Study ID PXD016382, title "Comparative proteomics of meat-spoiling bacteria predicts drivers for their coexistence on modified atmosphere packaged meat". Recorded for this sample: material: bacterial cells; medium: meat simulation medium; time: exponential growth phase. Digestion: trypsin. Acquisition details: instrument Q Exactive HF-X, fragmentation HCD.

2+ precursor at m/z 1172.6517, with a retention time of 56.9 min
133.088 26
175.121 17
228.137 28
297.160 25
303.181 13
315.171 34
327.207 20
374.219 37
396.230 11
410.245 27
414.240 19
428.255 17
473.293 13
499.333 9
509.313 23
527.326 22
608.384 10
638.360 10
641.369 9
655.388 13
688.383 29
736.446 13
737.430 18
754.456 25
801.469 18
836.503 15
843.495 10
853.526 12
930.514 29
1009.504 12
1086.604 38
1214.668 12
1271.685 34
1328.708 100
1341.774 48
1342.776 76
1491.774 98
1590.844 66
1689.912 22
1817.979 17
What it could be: {"LNSIVQVVYGGQGVELSQVAQR": "99%"}
Share of listed intensity explained: 81%
Bonds covered: 18 of 21
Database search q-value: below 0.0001
Source protein: Formate--tetrahydrofolate ligase (fhs, A0AB35FYW7)
Residues: 446-467
Species: Leuconostoc gelidum
Peak labels:
175.121 y_1
228.137 b_2
297.160 b_3-H2O
303.181 y_2
315.171 b_3
327.207 int. VQV
374.219 y_3
410.245 b_4-H2O
414.240 int. NSIV
428.255 b_4
473.293 y_4
499.333 a_5
509.313 b_5-H2O
527.326 b_5
638.360 b_6-NH3
655.388 b_6
688.383 y_6
736.446 b_7-H2O
737.430 b_7-NH3
754.456 b_7
801.469 y_7
836.503 b_8-NH3
853.526 b_8
930.514 y_8
1086.604 y_10
1214.668 y_11
1271.685 y_12
1328.708 y_13
1491.774 y_14
1590.844 y_15
1689.912 y_16
1817.979 y_17